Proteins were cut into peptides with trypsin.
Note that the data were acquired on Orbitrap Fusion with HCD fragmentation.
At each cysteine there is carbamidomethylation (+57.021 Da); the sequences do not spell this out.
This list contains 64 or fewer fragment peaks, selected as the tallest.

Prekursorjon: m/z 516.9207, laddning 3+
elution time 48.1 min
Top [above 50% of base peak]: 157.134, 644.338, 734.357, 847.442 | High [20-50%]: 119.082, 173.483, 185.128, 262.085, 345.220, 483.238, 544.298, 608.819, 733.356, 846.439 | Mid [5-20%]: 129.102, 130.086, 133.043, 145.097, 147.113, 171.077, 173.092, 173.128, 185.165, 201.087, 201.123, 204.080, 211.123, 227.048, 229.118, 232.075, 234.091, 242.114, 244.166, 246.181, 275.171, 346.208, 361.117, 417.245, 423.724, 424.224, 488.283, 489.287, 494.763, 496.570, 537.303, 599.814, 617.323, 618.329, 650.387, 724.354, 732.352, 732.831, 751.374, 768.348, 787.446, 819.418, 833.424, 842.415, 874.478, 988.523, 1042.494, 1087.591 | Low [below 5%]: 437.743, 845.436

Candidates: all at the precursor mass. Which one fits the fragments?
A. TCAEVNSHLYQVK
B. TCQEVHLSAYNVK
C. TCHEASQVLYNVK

TCAEVNSHLYQVK, labeled A. A count of matched b and y ions gives 15 for A, 5 for B and 5 for C.

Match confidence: 0.99
Peak assignments: 129.102 = y1-H2O, 130.086 = y1-NH3, 133.043 = immonium C(cam), 147.113 = y1, 234.091 = a2, 246.181 = y2, 262.085 = b2, 361.117 = int CAE, 437.743 = y7++, 483.238 = y12+++, 494.763 = y8++, 537.303 = y4, 544.298 = y9++, 599.814 = y10-H2O++, 608.819 = y10++, 644.338 = y11++, 650.387 = y5, 724.354 = y12++, 787.446 = y6, 874.478 = y7, 988.523 = y8, 1087.591 = y9